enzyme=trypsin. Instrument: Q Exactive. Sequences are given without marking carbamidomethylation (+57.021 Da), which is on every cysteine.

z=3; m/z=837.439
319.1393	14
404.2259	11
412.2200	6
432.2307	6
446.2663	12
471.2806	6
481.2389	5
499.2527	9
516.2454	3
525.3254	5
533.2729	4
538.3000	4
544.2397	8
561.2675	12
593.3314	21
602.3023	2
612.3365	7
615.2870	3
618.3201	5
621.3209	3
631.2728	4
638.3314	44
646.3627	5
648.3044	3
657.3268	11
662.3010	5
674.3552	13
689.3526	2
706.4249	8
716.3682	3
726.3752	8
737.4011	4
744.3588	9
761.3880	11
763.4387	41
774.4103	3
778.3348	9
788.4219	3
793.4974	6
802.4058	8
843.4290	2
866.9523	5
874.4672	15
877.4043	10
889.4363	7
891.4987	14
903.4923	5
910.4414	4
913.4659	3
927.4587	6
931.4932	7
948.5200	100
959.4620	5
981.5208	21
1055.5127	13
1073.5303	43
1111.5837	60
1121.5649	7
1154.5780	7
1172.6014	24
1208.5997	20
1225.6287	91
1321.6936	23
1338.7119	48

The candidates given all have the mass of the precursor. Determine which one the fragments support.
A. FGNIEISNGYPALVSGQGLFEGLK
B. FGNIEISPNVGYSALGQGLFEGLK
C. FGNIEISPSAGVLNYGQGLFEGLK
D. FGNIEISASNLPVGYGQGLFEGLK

Pick C, FGNIEISPSAGVLNYGQGLFEGLK.

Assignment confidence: 99%
Peaks accounted for: 446.2663 [y4], 593.3314 [y5 +F], 763.4387 [y7 +GL], 891.4987 [y8 +Q], 948.5200 [y9 +G], 1111.5837 [y10 +Y], 1225.6287 [y11 +N], 1338.7119 [y12 +L], 788.4219 [y23+++], 319.1393 [b3 +FGN], 432.2307 [b4 +I], 561.2675 [b5 +E], 674.3552 [b6 +I], 761.3880 [b7 +S], 1073.5303 [b11], 1172.6014 [b12 +V], 874.4672 [y8-NH3], 931.4932 [y9-NH3], 1208.5997 [y11-NH3], 1321.6936 [y12-NH3], 866.9523 [y17-NH3++], 544.2397 [b5-NH3], 657.3268 [b6-NH3], 744.3588 [b7-NH3], 927.4587 [b9-H2O], 1055.5127 [b11-H2O], 533.2729 [a5], 646.3627 [a6], 412.2200 [internal PSAGV]